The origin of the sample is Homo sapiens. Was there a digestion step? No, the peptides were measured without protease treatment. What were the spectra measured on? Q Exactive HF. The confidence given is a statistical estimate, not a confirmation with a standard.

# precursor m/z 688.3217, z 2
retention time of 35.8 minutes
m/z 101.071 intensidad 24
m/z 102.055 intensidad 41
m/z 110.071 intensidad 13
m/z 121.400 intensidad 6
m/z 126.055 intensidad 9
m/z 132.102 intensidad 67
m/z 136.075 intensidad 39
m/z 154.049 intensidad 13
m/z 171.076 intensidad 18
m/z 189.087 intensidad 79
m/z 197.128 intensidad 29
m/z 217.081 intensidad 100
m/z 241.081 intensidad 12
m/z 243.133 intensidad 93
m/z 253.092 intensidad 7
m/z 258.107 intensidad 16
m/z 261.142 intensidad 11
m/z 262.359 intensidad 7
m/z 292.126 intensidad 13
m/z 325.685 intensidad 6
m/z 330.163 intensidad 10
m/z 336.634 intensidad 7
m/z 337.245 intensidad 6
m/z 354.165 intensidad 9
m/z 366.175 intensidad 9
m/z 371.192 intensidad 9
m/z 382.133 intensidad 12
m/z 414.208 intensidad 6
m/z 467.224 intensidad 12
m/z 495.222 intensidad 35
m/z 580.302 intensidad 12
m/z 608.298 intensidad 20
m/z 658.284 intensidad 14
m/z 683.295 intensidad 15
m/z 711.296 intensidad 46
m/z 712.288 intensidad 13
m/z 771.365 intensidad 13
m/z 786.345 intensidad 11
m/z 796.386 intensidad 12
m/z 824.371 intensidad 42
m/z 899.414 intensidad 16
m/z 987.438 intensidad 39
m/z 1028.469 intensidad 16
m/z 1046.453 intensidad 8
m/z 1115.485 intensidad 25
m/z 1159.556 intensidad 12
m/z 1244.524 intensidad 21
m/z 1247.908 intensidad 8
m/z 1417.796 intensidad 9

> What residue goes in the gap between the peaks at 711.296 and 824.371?
Gap: 113.075 | Match: leucine or isoleucine (L/I) | Residue mass: 113.084

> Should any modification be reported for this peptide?
No, there is none to report.

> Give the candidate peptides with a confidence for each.
SEIEDHIYQEL
Match probability: 0.99
Competing matches: none in contention

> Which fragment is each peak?
101.071 imm. Q
102.055 imm. E
110.071 imm. H
132.102 y1
136.075 imm. Y
189.087 a2
217.081 b2
243.133 y2-H2O
253.092 internal-DH
258.107 internal-QE
261.142 y2
292.126 internal-YQ
330.163 b3
366.175 internal-DHI
371.192 y3-H2O
382.133 internal-EDH
414.208 internal-HIY
683.295 a6
711.296 b6
824.371 b7
899.414 y7-H2O
987.438 b8
1028.469 y8-H2O
1046.453 y8
1115.485 b9
1159.556 y9
1244.524 b10